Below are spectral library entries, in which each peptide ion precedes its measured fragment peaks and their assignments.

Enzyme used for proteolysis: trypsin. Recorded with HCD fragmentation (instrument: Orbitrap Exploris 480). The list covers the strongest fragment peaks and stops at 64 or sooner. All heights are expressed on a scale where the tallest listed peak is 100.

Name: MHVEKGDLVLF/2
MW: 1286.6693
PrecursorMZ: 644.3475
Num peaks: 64
104.053 24 Imm-M
110.072 23 Imm-H
120.081 60 Imm-F
129.103 94
136.077 18
147.113 22
166.062 16
166.087 26 y1
175.120 47
177.102 14
185.165 42
199.181 18
213.160 19
215.140 14
227.178 35
243.136 14
269.108 85 b2
272.173 72
279.172 55 y2
301.150 17 internal KGD
340.258 18
368.176 26 b3
368.229 32
400.202 14
401.208 17
414.235 22 internal VEKG
441.729 26
455.729 42 b8++
482.751 17
491.265 100
497.219 15 b4
498.271 20
505.259 30 b9++
514.296 20
527.314 19
547.806 32
608.862 29
609.342 20
613.370 34
614.358 17
622.355 31
627.334 34
635.352 16
670.390 35
714.399 26
741.409 22
760.437 68
773.451 14 y7-H2O
778.344 22
797.367 20 b7
849.392 50
873.524 47
910.453 52 b8
948.449 25
986.610 21
1009.521 78 b9
1010.508 27
1015.593 16
1019.577 19 y9
1044.606 21
1045.596 15
1061.541 23
1074.557 20
1158.660 35
Confidence in the match: confident, 99%